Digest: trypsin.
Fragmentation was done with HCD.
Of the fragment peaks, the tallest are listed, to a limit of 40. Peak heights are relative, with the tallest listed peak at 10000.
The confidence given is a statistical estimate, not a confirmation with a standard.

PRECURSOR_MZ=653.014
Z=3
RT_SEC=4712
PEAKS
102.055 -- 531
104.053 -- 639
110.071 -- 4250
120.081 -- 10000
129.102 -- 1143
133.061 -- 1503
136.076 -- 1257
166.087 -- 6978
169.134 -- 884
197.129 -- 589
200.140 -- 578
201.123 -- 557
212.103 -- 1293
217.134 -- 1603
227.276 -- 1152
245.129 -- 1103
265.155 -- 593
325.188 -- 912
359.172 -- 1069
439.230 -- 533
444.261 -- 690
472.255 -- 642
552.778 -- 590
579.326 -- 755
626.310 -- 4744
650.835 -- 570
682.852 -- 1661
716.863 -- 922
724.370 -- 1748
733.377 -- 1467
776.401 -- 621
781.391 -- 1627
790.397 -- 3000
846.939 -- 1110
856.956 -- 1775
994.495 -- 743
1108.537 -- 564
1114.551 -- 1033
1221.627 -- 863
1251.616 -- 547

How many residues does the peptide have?
Its length is 17 residues.

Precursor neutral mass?
The calculation (m/z − 1.00728) × 3 returns 1956.020 Da.

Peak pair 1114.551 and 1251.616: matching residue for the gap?
Gap: 137.065 | Match: histidine (H) | Residue mass: 137.059

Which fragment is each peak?
166.09: y1 +F; 265.16: y2 +V; 856.96: y15++; 245.13: b2 +FP; 359.17: b3 +N; 472.26: b4 +L; 1114.55: b10; 1251.62: b11 +H; 626.31: b11++; 682.85: b12++ +I; 733.38: b13++ +T; 790.40: b14++ +N; 846.94: b15++ +L; 724.37: b13-H2O++; 781.39: b14-H2O++; 217.13: a2; 444.26: a4; 212.10: internal PN; 325.19: internal PNL; 439.23: internal PNLN; 110.07: imm. H; 120.08: imm. F

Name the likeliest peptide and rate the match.
FPNLNLDNSVHITNLVF (0.99)